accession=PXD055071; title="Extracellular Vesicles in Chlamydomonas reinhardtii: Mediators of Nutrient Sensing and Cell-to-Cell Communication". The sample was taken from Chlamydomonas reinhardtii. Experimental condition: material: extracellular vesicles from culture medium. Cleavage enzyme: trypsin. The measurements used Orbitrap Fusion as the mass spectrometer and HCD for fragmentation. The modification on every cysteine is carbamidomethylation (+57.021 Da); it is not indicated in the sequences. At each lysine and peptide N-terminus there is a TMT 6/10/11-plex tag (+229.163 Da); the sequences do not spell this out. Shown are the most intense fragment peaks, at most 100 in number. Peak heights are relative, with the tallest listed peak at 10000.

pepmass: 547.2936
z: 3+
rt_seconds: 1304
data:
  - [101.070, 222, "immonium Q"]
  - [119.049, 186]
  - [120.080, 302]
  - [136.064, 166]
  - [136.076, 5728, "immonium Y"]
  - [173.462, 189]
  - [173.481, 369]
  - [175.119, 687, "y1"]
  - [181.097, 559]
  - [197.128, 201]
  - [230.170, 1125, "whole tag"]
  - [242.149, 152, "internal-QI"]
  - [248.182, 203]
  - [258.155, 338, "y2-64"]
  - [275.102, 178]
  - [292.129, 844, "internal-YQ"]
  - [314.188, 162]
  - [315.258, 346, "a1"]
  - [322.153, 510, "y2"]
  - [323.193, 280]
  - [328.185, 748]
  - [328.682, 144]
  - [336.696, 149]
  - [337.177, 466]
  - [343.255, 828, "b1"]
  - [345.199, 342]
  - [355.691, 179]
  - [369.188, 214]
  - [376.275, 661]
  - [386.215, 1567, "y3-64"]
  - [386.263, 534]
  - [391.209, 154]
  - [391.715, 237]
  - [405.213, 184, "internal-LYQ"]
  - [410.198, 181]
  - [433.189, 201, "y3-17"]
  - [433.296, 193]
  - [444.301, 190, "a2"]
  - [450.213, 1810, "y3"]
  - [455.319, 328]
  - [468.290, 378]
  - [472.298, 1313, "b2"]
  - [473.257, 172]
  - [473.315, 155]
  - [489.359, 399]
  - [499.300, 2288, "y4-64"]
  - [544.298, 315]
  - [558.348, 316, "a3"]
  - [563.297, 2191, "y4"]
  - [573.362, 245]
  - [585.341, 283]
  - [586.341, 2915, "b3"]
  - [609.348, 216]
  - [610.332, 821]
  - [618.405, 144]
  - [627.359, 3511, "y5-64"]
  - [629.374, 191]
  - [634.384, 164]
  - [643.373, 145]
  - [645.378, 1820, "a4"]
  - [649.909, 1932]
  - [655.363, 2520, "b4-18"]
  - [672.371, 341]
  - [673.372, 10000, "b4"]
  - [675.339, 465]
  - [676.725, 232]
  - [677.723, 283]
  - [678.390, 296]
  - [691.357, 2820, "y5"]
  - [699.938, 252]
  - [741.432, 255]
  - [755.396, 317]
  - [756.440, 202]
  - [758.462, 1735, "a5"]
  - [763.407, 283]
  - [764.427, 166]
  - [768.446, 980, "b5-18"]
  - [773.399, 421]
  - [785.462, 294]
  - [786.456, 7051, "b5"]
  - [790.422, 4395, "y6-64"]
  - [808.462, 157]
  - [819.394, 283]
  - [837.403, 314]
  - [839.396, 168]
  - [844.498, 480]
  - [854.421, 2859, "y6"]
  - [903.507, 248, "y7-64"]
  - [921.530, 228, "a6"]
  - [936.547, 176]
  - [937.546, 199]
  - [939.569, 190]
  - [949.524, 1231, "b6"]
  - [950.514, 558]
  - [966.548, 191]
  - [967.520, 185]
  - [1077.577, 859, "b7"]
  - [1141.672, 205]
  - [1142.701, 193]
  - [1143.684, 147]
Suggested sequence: IENSLYQIQM(+15.99)R
Probability correct: 0.99
Mods: oxidation on M10
Backbone bonds with an ion: 10 of 10
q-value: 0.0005
Neutral mass: 1638.859 Da
Stretches of unproven order: none